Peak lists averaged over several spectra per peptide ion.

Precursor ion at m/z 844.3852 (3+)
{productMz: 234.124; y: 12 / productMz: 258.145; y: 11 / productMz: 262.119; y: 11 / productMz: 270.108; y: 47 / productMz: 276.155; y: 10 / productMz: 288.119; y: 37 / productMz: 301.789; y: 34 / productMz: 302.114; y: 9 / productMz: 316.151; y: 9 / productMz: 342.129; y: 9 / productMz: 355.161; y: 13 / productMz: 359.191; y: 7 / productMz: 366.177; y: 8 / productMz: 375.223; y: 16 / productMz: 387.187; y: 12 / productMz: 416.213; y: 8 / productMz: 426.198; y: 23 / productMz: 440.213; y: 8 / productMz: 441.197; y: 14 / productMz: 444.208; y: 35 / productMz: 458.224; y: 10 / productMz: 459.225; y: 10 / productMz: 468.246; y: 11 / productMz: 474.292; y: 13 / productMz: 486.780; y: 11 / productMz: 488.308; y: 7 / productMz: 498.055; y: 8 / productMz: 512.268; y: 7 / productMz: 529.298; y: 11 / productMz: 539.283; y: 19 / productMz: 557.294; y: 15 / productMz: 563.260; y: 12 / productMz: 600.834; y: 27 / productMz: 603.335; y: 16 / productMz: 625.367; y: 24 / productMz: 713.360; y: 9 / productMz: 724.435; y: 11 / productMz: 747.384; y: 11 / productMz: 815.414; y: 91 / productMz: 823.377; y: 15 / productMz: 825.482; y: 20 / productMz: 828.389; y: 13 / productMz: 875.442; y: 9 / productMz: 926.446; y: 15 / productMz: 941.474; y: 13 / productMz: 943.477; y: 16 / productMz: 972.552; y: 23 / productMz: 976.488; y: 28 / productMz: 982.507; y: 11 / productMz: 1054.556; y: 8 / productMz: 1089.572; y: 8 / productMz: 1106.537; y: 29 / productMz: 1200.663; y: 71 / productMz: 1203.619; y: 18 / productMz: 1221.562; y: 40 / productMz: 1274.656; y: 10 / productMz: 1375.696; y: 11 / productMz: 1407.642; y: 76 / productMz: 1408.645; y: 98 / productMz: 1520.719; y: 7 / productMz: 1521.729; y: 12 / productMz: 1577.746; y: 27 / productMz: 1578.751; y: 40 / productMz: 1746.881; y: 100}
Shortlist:
#1 LITC[Carbamidomethyl]AS[Phospho]EVGIWDYQPDEVVEK (favoured, 65%)
#2 LIT[Phospho]C[Carbamidomethyl]ASEVGIWDYQPDEVVEK (outside chance, 35%)
Protein: Glutamate synthase [NADPH] large chain (gltB, P09831) | Organism: Escherichia coli
Fragment assignments, taking the likeliest candidate: 258.145 [y_2-H2O], 276.155 [y_2], 342.129 [internal PDE], 375.223 [y_3], 441.197 [internal PDEV], 474.292 [y_4], 603.335 [y_5], 815.414 [y_7], 926.446 [y_8-NH3], 943.477 [y_8], 1106.537 [y_9], 1221.562 [y_10], 1407.642 [y_11], 1408.645 [y_11 13C], 1520.719 [y_12], 1521.729 [y_12 13C], 1577.746 [y_13], 1578.751 [y_13 13C]

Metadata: The sample was prepared from Escherichia coli. For these spectra the fragmentation method was HCD.